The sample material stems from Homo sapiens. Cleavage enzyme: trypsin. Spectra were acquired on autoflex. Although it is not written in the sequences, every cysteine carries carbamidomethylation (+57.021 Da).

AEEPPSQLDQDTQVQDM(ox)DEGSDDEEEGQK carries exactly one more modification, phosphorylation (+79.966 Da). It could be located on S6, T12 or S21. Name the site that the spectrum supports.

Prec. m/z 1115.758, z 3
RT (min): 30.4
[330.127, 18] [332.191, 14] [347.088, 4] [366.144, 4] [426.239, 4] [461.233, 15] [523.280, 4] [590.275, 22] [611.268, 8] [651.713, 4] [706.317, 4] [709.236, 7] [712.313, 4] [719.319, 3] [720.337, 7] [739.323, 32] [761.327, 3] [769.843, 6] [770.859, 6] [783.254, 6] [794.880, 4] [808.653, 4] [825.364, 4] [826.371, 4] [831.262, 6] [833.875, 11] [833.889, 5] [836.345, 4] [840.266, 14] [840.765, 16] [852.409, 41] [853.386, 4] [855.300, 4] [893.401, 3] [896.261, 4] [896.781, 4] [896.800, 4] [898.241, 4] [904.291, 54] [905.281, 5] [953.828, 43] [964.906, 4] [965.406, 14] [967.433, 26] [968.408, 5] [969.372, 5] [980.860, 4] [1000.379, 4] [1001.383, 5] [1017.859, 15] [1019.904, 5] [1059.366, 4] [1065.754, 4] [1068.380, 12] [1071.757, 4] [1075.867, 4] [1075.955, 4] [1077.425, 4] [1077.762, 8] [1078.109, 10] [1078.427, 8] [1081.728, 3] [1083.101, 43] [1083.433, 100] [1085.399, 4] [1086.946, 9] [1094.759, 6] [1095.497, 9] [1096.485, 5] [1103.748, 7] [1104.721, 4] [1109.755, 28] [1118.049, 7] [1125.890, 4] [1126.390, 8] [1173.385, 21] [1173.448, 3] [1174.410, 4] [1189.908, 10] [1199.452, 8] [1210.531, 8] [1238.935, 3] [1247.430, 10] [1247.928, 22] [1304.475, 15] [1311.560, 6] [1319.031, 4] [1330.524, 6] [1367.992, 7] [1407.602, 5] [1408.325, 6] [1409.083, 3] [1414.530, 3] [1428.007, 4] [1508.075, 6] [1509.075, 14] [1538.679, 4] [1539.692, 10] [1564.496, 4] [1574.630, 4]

y15 2+ at 904.291, y16 2+ at 953.828 and y10 at 1173.385 will fit S21 but will not fit T12. Evidence: b8 at 852.409, y15 2+ at 904.291 and y16 2+ at 953.828. Fits S21. Does not fit S6. So it is S21: AEEPPSQLDQDTQVQDM(ox)DEGS(ph)DDEEEGQK.

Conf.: confident, 99%
Annotated peaks:
- 330.127: b3
- 332.191: y3
- 461.233: y4
- 590.275: y5
- 611.268: b6
- 651.713: y11 2+
- 709.236: y12 2+
- 719.319: y6
- 739.323: b7
- 831.262: y14-H2O 2+
- 840.266: y14 2+
- 840.765: y14 2+ iso1
- 852.409: b8
- 855.300: y15-H3PO4 2+
- 904.291: y15 2+
- 953.828: y16 2+
- 967.433: b9
- 1017.859: y17 2+
- 1059.366: y18-H2O 2+
- 1068.380: y18 2+
- 1083.101: p-H3PO4 3+
- 1083.433: p-H3PO4 3+ iso1
- 1095.497: b10
- 1109.755: p-H2O 3+
- 1125.890: y19 2+
- 1126.390: y19 2+ iso1
- 1173.385: y10
- 1189.908: y20 2+
- 1210.531: b11
- 1238.935: y21-NH3 2+
- 1247.430: y21 2+
- 1247.928: y21 2+ iso1
- 1311.560: b12
- 1319.031: y23-H3PO4 2+
- 1367.992: y23 2+
- 1538.679: b14
- 1564.496: y13